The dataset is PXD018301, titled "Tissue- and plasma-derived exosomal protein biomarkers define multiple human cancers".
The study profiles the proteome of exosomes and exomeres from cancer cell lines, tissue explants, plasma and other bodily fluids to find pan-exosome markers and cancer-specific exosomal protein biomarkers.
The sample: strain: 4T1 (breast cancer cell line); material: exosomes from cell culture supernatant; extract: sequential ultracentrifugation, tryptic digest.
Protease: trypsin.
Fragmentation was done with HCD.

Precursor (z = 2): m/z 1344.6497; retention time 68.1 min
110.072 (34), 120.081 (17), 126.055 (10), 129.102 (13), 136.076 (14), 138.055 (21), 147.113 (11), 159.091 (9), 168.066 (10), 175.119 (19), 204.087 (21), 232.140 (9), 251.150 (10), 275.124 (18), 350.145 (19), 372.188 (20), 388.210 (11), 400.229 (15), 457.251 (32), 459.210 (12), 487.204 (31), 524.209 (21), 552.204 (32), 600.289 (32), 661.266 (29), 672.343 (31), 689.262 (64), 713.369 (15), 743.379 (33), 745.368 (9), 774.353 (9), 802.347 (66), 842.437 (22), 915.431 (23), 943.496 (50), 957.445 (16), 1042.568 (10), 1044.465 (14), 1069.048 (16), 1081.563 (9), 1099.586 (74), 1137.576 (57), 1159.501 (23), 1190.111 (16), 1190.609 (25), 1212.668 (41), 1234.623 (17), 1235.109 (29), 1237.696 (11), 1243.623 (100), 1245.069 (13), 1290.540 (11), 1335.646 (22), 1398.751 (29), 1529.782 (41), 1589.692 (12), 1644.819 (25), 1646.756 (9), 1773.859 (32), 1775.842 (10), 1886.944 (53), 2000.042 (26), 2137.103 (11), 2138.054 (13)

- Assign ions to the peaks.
  m/z 175.119: y1 +R
m/z 232.140: y2 +G
m/z 400.229: y4 +PA
m/z 457.251: y5 +G
m/z 672.343: y7 +SQ
m/z 743.379: y8 +A
m/z 842.437: y9 +V
m/z 943.496: y10 +T
m/z 1042.568: y11 +V
m/z 1099.586: y12 +G
m/z 1212.668: y13 +L
m/z 1398.751: y14 +W
m/z 1529.782: y15 +M
m/z 1644.819: y16 +D
m/z 1773.859: y17 +E
m/z 1886.944: y18 +I
m/z 2000.042: y19 +I
m/z 2137.103: y20 +H
m/z 1069.048: y20^2
m/z 1137.576: y21^2 +H
m/z 1243.623: y23^2 +PD
m/z 552.204: b5
m/z 689.262: b6 +H
m/z 802.347: b7 +I
m/z 915.431: b8 +I
m/z 1044.465: b9 +E
m/z 1159.501: b10 +D
m/z 1290.540: b11 +M
m/z 1589.692: b13 +WL
m/z 1081.563: y12-18
m/z 1234.623: y23-18^2
m/z 1235.109: y23-17^2
m/z 524.209: a5
m/z 661.266: a6
m/z 774.353: a7
m/z 1335.646: p-18^2
m/z 251.150: int HI
m/z 275.124: int HH
m/z 350.145: int PDH
m/z 388.210: int HHI
m/z 487.204: int PDHH
m/z 600.289: int PDHHI
m/z 713.369: int PDHHII
m/z 110.072: H immonium
m/z 159.091: W immonium

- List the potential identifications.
  1. SDPDHHIIEDMWLGVTVASQGPAGR (0.99)

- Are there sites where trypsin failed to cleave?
  No.

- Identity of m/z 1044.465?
  m/z 1044.465 corresponds to b9, i.e. the first 9 residues (SDPDHHIIE), charge 1+.